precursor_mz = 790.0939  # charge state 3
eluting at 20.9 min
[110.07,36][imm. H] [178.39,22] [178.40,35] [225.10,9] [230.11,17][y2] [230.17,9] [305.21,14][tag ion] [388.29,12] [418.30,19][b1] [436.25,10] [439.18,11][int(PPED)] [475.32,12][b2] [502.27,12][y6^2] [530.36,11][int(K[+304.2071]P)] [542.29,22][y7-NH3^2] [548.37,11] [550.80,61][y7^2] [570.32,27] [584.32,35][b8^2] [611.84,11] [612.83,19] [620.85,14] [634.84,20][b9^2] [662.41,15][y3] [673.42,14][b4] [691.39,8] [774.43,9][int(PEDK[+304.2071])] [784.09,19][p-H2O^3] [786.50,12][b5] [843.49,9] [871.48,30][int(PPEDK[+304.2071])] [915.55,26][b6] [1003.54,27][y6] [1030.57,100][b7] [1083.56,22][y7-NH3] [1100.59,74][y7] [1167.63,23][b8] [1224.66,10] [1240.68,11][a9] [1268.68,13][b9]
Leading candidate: [+304.2071]-LGPTLEDHTPPEDK[+304.2071]PN (confidence 0.99)
Molecular formula: C92[13C]14H168N22[15N]4O34
Cleavages seen: 11 of 15
Taxon: Saccharomyces cerevisiae

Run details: The analysed material came from Saccharomyces cerevisiae. The sample: strain: W303; material: cells; genotype: wild type; medium: YEPD (yeast extract, peptone, glucose); method: TMT isobaric labelling. The proteins underwent trypsin digestion. The data were collected using HCD fragmentation.